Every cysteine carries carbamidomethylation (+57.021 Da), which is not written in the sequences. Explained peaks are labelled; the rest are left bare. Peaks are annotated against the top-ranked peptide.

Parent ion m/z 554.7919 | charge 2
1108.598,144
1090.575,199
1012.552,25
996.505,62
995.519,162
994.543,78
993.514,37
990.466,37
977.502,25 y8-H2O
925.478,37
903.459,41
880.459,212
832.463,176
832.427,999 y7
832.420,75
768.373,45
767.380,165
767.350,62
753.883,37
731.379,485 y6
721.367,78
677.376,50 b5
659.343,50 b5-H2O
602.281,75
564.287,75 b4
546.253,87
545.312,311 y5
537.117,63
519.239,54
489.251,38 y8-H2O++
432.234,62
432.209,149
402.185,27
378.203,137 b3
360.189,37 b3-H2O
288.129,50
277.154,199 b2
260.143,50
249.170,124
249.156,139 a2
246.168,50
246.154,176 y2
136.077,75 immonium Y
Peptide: IYTWLADAR [0.99]
Monoisotopic mass: 1107.5713 Da
Mass error: -1.8 ppm
Backbone bonds with an ion: 5 of 8
From protein: Ras domain containing protein (D915_001119, A0A4E0RZF3)
Location: 103-111
Taxon: Fasciola hepatica
Precursor neutral mass: 1107.569 Da

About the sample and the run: The specimen is from Fasciola hepatica. Digest: trypsin.